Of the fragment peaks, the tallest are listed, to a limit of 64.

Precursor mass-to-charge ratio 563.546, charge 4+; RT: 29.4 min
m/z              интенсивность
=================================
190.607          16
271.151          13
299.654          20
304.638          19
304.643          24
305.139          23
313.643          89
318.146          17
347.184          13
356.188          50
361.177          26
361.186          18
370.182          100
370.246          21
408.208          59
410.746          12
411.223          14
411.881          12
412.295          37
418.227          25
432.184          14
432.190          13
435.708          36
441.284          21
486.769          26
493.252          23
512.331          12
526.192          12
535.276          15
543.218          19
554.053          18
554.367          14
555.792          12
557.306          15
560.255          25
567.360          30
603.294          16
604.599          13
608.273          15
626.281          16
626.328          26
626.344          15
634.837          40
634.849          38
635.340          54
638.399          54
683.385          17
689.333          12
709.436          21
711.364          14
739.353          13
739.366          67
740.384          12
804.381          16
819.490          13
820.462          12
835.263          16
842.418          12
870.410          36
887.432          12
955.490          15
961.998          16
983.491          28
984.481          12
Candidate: RGGHMSLMLPGYNQAAGKLLH, fairly confident, 90%
Explained intensity: 52%; Bond coverage: 9 of 20; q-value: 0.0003; Precursor neutral mass: 2250.155 Da; Residues the ladder does not order: R1-G3, M5-S6, P10-Q14, G17-H21
Fragment assignments: y5 (567.36); y6 +A (638.40); y7 +A (709.44); y12^2 (634.84); b3 +RGG (271.15); b4 +H (408.21); b6 +MS (626.28); b6^2 (313.64); b7 +L (739.37); b7^2 (370.18); b8 +M (870.41); b8^2 (435.71); b9 +L (983.49); y8-17 (820.46); y12-17^2 (626.33); b6-18 (608.27); b6-18^2 (304.64); b7-18^2 (361.19); a9 (955.49); internal-PGY (318.15); internal-AGKL (370.25); internal-PGYN (432.19); y12^2 iso1 (635.34)

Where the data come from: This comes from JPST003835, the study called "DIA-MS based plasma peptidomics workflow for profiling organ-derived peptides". The material is from Mus musculus. Sample conditions: material: hippocampus; extract: endogenous peptide extract. Digestion: none; peptides measured without protease treatment. Data were collected on timsTOF HT.